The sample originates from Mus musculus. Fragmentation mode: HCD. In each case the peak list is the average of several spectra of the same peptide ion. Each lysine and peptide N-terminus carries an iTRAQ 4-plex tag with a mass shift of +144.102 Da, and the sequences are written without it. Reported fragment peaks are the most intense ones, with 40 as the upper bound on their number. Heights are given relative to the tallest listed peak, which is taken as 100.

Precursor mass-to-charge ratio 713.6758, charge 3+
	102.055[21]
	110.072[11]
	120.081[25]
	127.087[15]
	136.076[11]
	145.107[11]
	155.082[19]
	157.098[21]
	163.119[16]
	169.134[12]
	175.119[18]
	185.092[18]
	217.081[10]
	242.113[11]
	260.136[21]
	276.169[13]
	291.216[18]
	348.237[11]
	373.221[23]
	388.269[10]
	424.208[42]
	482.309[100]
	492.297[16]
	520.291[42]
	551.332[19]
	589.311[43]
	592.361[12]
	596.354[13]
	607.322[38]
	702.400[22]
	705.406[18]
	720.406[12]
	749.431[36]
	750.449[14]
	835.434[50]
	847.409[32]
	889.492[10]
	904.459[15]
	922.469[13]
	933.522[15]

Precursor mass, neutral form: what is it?
From (m/z − 1.00728) × 3 we get 2138.006 Da.

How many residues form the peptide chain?
Residues: 18.

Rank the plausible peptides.
DLFSLDSEGPSPTS[Phospho]PPLR - 98%

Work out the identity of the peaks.
y4 = 482.31, b6 = 835.43, b4-H2O = 589.31, y7^2 = 424.21, b3 = 520.29, b4 = 607.32, y7-H3PO4 = 749.43, y7 = 847.41, Imm-F = 120.08, b2 = 373.22, b5-H2O = 702.40, PS-CO internal = 157.10, Imm-E = 102.06, b1 = 260.14, y5-H3PO4 = 551.33, GP internal = 155.08, PS internal = 185.09, y1 = 175.12, a3 = 492.30, b7-H2O = 904.46, y9-H3PO4 = 933.52, GP-CO internal = 127.09, y5-H3PO4^2 = 276.17, b7 = 922.47, b5 = 720.41, whole tag = 145.11, GPS internal = 242.11, SE internal = 217.08

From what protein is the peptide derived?
PAXIP1-associated glutamate-rich protein 1A (Pagr1a, Q99L02), residues 223 to 240.

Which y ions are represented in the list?
y1, y4 and y7.

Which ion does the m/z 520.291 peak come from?
It is b3 at m/z 520.291: the first 3 residues (DLF), charge 1+.